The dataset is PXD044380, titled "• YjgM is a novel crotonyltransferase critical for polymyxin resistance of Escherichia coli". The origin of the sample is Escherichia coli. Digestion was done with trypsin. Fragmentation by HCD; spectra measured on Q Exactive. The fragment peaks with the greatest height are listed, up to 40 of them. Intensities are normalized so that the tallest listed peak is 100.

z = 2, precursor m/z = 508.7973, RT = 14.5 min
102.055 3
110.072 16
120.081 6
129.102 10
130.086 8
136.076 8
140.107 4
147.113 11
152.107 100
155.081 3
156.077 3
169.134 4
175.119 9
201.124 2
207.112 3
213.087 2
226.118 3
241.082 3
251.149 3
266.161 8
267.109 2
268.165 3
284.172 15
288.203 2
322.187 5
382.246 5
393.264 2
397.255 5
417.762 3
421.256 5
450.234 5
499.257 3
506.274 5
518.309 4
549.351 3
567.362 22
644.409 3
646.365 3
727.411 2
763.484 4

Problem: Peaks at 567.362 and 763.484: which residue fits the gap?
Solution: Here the gap is 196.122, a match for lysine (K) with crotonylation with its residue mass of 196.121.

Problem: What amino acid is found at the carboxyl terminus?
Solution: K = lysine.

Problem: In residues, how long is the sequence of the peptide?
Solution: Peptide length = 9 residues.

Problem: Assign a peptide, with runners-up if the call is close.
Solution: [Gln->pyro-Glu]-QAAK[Crotonyl]GLIHK
Estimated probability: 99%

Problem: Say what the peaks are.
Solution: 110.072 [H immonium] | 129.102 [y1-H2O] | 130.086 [y1-NH3] | 147.113 [y1] | 155.081 [a2] | 226.118 [a3] | 266.161 [y2-H2O] | 284.172 [y2] | 382.246 [y6^2] | 397.255 [y3] | 417.762 [y7^2] | 421.256 [int GLIH] | 450.234 [b4] | 567.362 [y5] | 763.484 [y6]